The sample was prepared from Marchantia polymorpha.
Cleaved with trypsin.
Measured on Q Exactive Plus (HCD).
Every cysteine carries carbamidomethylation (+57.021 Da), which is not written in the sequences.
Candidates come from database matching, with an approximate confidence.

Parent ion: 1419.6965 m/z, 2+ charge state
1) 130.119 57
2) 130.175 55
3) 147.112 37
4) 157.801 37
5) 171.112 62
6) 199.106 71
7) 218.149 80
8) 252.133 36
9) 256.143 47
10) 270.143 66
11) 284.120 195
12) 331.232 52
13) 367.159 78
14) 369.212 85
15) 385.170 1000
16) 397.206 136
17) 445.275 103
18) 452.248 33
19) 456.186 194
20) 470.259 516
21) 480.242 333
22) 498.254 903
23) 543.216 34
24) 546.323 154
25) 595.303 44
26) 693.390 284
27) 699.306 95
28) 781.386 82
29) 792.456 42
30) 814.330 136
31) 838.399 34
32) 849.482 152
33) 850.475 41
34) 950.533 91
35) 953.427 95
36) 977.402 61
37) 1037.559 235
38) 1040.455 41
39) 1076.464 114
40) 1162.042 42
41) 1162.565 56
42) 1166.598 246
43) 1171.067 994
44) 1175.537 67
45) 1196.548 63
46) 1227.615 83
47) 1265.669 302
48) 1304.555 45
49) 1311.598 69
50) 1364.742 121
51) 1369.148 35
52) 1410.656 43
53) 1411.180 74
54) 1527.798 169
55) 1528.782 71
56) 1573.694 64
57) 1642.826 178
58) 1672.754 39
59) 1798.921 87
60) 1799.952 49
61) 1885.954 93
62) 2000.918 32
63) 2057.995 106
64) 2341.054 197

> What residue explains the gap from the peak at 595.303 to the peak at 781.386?
The gap comes to 186.083. The residue that fits is tryptophan (W), residue mass 186.079.

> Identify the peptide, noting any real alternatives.
  TPADIPWGDSGVDYVVESTGVFTNIAK (99%)

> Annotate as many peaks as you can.
b4 (385.17), y22(2+) (1171.07), b5 (498.25), a5 (470.26), b5-H2O (480.24), y12 (1265.67), y6 (693.39), y11 (1166.60), y10 (1037.56), internal-PAD (284.12), internal-PWGD (456.19), y15 (1642.83), y14 (1527.80), y5 (546.32), y8 (849.48), internal-PADI (397.21), y13 (1364.74), y20 (2058.00), y4 (445.28), b9 (953.43), y18 (1885.95), y9 (950.53), y17 (1798.92), y23(2+) (1227.62), b7 (781.39), y2 (218.15), b4-H2O (367.16), precursor-NH3(2+) (1411.18), b2 (199.11), b3 (270.14), b15 (1573.69), b12 (1196.55), a2 (171.11), y22-NH3(2+) (1162.57), y3 (331.23), b6 (595.30), y7 (792.46), b10 (1040.46), b16 (1672.75), y1 (147.11), b3-H2O (252.13), y26(2+) (1369.15), internal-PWGDS (543.22), b8 (838.40)

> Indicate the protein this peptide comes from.
Glyceraldehyde-3-phosphate dehydrogenase (Mp_6g02290, A0AAF6BMP3), residues 173 to 199.